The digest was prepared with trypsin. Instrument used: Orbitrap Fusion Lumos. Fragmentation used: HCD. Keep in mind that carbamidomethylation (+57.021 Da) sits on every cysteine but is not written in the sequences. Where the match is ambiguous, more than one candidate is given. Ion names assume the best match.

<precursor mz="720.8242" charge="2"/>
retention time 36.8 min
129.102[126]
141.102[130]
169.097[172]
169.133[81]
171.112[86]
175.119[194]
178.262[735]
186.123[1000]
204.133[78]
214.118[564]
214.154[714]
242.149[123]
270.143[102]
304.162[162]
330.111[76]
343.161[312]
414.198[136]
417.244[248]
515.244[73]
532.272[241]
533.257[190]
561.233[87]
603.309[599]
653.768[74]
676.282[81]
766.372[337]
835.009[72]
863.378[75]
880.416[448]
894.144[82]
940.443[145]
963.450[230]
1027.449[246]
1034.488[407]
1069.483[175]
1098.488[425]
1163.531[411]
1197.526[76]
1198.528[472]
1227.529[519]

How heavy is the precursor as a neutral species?
That works out to 1439.634 Da: (m/z − 1.00728) × 2.

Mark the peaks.
175.119 y1 +R | 304.162 y2 +E | 417.244 y3 +I | 532.272 y4 +D | 603.309 y5 +A | 766.372 y6 +Y | 880.416 y7 +N | 1027.449 y8 +M[Oxidation] | 1098.488 y9 +A | 1227.529 y10 +E | 214.118 b2 +NV | 343.161 b3 +E | 414.198 b4 +A | 561.233 b5 +M[Oxidation] | 515.244 y4-17 | 963.450 y8-64 | 1034.488 y9-64 | 1163.531 y10-64 | 186.123 a2

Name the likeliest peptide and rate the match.
NVEAM[Oxidation]NYADIER
Est. probability: 0.99

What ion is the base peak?
Assignment for m/z 186.123: a2, i.e. the first 2 residues (NV), charge 1+, minus CO.

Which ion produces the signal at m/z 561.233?
Peak at m/z 561.233, assigned b5: the first 5 residues (NVEAM), charge 1+.

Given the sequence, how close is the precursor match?
The computed m/z is 720.8248; the error is therefore -0.9 ppm.

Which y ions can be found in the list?
y1, y2, y3, y4, y5, y6, y7, y8, y9 and y10.